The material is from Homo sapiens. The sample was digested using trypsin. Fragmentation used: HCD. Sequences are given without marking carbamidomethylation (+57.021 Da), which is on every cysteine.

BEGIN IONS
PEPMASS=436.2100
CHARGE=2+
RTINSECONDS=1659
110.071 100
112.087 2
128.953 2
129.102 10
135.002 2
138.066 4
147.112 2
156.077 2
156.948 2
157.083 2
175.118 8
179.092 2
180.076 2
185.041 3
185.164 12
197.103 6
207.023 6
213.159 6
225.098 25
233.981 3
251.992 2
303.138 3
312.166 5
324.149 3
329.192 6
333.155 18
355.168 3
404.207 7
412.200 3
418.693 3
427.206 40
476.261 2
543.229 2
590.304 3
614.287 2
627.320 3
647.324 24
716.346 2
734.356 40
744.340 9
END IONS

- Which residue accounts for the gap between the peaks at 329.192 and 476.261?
  The residue mass of phenylalanine (F) is 147.068, which matches the gap of 147.069.

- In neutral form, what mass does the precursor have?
  870.405 Da [(m/z − 1.00728) × 2].

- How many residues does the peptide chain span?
  A total of 8 residues.

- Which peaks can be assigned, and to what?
  175.118 [y1 +R]; 329.192 [y3 +PG]; 476.261 [y4 +F]; 590.304 [y5 +N]; 647.324 [y6 +G]; 734.356 [y7 +S]; 225.098 [b2 +HS]; 543.229 [b5 +GNF]; 312.166 [y3-NH3]; 716.346 [y7-H2O]; 197.103 [a2]; 427.206 [prec-H2O²⁺]; 110.071 [imm. H]; 112.087 [imm. R-NH3]

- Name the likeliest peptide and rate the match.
  HSGNFPGR - 0.99

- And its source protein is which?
  RNA-binding protein 6 (RBM6, P78332), residues 43 to 50.

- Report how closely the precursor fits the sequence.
  Theory gives m/z 436.2121; the error is then -4.8 ppm.

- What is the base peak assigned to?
  Peak m/z 110.071 -> imm. H: the immonium ion of histidine.

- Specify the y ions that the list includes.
  y1, y3, y4, y5, y6 and y7.